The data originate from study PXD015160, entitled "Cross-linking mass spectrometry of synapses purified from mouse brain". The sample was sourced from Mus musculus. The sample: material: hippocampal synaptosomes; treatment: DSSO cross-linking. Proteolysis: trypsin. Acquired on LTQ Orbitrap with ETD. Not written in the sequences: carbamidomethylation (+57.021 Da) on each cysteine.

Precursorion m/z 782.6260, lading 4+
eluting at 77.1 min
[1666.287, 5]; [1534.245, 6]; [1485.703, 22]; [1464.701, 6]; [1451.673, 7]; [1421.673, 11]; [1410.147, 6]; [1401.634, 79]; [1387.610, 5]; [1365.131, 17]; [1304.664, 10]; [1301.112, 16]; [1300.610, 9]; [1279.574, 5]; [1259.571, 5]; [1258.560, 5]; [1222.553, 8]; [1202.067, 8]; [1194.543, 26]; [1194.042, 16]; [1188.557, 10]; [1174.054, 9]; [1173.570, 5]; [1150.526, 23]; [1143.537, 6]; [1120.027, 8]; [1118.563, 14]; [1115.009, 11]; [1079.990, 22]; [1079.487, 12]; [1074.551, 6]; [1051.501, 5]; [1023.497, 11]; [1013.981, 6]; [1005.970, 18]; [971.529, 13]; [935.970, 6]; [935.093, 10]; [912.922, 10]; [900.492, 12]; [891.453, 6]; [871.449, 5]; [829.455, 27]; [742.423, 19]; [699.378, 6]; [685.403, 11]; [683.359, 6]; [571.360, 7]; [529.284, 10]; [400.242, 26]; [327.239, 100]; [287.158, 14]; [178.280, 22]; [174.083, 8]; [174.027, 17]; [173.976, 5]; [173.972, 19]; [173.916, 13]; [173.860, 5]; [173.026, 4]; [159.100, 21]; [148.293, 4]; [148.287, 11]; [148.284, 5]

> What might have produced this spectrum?
IPVFPNGSAAM(ox)SVDPPKEDDHHAGPELQR (0.99)

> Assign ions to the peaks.
159.100  z1
287.158  z2
327.239  c3
400.242  z3
529.284  z4
571.360  c5
683.359  z6
685.403  c6
699.378  y6
742.423  c7
829.455  c8
871.449  c17^2
891.453  z8
900.492  c9
912.922  z16^2
935.970  c18^2
971.529  c10
1005.970  z18^2
1079.487  z19^2
1079.990  z19^2 M+1
1115.009  z20^2
1118.563  c11
1143.537  z10
1150.526  z21^2
1194.042  z22^2
1194.543  z22^2 M+1
1222.553  z23^2
1258.560  z11
1259.571  z11+H
1279.574  z24^2
1300.610  c25^2
1301.112  c25^2 M+1
1304.664  c13
1365.131  c26^2
1387.610  z12
1401.634  z26^2
1421.673  c27^2
1485.703  c28^2

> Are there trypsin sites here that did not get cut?
1, on the C-terminal side of K17.